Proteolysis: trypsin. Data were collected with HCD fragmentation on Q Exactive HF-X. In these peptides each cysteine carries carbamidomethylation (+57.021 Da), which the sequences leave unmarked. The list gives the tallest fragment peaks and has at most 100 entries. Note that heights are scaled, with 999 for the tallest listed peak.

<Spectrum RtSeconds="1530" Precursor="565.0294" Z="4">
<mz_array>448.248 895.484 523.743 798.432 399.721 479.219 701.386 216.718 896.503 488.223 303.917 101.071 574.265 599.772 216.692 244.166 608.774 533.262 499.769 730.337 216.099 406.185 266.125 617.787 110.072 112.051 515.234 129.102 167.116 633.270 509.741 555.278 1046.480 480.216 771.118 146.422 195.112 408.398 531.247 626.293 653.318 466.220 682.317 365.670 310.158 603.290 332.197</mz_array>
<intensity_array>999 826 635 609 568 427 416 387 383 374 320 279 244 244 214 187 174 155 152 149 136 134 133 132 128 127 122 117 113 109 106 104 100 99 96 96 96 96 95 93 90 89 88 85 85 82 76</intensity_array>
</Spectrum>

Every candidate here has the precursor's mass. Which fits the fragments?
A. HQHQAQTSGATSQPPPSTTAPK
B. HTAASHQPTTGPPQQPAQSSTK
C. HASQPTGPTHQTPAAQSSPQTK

HQHQAQTSGATSQPPPSTTAPK (A). Matching b and y ions: 15 for A, 1 for B and 0 for C.

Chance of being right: 99%
What each peak is: 101.071 [Imm-Q], 110.072 [Imm-H], 129.102 [y_1-H2O+], 167.116 [int. PP-CO], 195.112 [int. PP], 216.099 [int. SQ], 244.166 [y_2+], 266.125 [b_2+], 365.670 [b_6++], 399.721 [y_8++], 448.248 [y_9++], 479.219 [b_9-H2O++], 488.223 [b_9++], 515.234 [b_10-NH3++], 523.743 [b_10++], 531.247 [b_4+], 555.278 [int. PPSTTA], 574.265 [b_11++], 608.774 [b_12-H2O++], 617.787 [b_12++], 701.386 [y_7+], 730.337 [b_6+], 798.432 [y_8+], 895.484 [y_9+], 1046.480 [b_10+]